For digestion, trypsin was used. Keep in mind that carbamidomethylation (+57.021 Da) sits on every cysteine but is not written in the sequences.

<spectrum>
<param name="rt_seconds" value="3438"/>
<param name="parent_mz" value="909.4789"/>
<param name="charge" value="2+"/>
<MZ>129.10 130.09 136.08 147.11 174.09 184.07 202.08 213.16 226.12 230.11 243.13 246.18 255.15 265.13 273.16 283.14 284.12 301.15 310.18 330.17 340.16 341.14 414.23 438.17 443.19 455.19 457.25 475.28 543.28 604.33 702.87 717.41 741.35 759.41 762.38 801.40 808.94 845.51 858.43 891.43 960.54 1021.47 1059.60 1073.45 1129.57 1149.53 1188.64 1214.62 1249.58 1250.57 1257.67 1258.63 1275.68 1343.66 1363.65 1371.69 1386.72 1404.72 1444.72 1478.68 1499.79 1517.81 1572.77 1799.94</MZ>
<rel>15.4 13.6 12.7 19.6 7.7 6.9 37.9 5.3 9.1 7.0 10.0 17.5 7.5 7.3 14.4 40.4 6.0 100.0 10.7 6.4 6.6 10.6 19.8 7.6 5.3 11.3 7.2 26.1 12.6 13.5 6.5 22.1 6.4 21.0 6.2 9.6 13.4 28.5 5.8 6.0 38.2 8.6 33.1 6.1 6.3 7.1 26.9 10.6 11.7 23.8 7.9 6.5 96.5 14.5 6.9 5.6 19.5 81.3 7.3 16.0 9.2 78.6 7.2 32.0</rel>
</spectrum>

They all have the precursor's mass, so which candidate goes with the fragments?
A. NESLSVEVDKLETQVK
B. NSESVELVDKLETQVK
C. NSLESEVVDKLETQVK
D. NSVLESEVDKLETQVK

Candidate D.

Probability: 99%
Matched peaks: 129.10 y1-18; 130.09 y1-17; 147.11 y1; 174.09 a2; 184.07 b2-18; 202.08 b2; 213.16 internal-VL; 230.11 internal-TQ; 243.13 internal-LE; 246.18 y2; 273.16 a3; 283.14 b3-18; 284.12 b3-17; 301.15 b3; 330.17 internal-LES; 414.23 b4; 475.28 y4; 543.28 b5; 604.33 y5; 702.87 y12^2; 717.41 y6; 741.35 b7-18; 759.41 y13^2; 808.94 y14^2; 845.51 y7; 858.43 b8; 960.54 y8; 1059.60 y9; 1188.64 y10; 1214.62 b11; 1257.67 y11-18; 1275.68 y11; 1343.66 b12; 1386.72 y12-18; 1404.72 y12; 1444.72 b13; 1499.79 y13-18; 1517.81 y13; 1572.77 b14
Apparently also in the isolation window: NPQDITQEEYAAFYK (2+), giving 310.18 y2; 340.16 b3; 455.19 b4; 762.38 y6; 891.43 y7; 1249.58 y10